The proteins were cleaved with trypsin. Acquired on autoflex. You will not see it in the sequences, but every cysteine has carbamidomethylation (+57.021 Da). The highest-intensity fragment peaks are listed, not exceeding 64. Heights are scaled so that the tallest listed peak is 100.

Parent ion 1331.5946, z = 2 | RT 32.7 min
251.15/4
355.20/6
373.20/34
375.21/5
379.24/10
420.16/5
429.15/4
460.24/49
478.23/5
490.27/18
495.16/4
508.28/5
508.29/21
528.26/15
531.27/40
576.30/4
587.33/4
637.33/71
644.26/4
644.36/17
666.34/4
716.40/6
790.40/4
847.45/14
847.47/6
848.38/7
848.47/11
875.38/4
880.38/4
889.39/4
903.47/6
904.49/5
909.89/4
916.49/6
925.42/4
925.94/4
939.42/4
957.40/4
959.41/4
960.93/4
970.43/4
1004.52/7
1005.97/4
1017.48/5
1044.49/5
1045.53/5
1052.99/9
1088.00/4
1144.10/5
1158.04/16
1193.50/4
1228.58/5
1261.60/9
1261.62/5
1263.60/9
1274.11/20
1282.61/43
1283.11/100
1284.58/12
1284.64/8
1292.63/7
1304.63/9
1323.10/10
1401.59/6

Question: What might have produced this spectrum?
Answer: HIKEEPLS[+79.9663]EEEPCTSTAIASPEK
Chance of being right: 99%

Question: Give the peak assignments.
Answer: 251.15 b2, 355.20 y3-H2O, 373.20 y3, 379.24 b3, 460.24 y4, 490.27 b4-H2O, 508.29 b4, 531.27 y5, 637.33 b5, 644.36 y6, 847.47 b7, 880.38 b14^2, 903.47 y9, 916.49 b8-H3PO4, 925.42 b16-H3PO4^2, 960.93 b17-H3PO4^2, 1004.52 y10, 1017.48 b18-H3PO4^2, 1045.53 b9-H3PO4, 1052.99 b19-H3PO4^2, 1261.62 y12, 1282.61 precursor-H3PO4^2, 1283.11 precursor-H3PO4^2 iso1, 1323.10 precursor-NH3^2, 1401.59 b11

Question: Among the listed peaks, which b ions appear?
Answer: b2, b3, b4, b5, b7, b11 and b14.

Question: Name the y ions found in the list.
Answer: y3, y4, y5, y6, y9, y10 and y12.